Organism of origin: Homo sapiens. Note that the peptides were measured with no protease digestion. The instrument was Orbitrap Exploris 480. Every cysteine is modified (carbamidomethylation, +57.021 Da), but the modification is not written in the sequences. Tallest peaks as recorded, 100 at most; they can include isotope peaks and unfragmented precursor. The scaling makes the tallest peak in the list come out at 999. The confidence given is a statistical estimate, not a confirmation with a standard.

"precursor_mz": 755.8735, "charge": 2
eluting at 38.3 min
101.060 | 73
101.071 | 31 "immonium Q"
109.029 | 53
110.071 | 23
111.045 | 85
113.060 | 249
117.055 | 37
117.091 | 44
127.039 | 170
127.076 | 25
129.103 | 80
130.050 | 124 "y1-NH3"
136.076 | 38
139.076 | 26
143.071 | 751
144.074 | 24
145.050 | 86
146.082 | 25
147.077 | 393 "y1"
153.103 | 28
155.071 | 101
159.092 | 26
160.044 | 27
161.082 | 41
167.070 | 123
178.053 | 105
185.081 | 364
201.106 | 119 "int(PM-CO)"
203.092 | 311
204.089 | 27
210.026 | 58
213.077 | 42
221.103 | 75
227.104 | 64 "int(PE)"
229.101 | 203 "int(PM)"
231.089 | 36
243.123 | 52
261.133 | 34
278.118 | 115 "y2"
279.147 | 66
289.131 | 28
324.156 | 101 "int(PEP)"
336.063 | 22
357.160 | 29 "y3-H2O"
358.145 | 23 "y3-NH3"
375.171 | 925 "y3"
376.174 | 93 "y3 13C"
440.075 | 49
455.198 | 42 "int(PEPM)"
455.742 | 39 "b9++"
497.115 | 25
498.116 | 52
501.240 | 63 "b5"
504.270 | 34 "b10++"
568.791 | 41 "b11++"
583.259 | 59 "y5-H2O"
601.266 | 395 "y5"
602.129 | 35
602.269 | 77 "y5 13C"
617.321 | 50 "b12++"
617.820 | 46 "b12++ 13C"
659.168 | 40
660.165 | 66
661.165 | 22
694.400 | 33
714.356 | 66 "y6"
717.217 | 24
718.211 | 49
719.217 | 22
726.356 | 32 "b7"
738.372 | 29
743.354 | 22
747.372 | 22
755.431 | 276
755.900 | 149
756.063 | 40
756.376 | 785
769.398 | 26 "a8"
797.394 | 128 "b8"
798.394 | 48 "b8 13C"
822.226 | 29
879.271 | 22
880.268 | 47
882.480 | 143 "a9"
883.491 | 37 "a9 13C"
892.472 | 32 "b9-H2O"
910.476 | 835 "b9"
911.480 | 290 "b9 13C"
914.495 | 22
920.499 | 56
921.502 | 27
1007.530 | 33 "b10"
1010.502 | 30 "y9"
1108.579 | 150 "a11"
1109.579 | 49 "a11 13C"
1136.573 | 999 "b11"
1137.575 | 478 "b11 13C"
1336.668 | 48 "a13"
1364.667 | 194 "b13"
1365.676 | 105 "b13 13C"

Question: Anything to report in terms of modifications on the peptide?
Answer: No, none to report.

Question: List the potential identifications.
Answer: TDGARPQALPEPMQ
Reliability: 0.99

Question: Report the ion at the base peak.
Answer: m/z 1136.573 corresponds to b11, i.e. the first 11 residues (TDGARPQALPE), charge 1+.